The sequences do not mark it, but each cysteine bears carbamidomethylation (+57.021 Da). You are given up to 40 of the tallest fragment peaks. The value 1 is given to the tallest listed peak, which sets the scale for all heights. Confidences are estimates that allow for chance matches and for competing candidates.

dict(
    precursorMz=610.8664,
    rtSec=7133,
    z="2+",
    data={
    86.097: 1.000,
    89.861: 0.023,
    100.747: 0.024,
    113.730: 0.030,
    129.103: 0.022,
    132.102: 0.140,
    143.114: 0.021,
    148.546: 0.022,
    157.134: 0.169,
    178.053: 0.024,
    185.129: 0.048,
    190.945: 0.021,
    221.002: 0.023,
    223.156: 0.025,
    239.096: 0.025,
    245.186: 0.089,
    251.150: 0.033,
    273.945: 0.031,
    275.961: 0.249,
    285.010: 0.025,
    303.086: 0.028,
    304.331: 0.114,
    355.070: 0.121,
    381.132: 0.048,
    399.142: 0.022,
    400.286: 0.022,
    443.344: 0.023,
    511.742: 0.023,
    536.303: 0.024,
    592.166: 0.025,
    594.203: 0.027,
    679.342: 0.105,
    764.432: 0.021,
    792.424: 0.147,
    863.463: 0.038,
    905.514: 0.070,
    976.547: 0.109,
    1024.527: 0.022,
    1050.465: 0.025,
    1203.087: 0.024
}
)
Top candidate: IADLEHILALL
Assignment confidence: 99%
Theoretical neutral mass: 1219.7176 Da; Error: +0.5 ppm; Intensity explained: 63%; Backbone bonds with an ion: 6 of 10; Precursor neutral mass: 1219.718 Da; Residues the ladder does not order: I1-A2, D3-H6
Matched peaks:
y1 132.10
y2 245.19
b2 185.13
b6 679.34
b7 792.42
b8 905.51
b9 976.55
a2 157.13
a7 764.43
internal HI-CO 223.16
internal HI 251.15
Imm-L/I 86.10

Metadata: Digestion of the proteins employed trypsin. Tandem mass spectra were obtained on Q Exactive.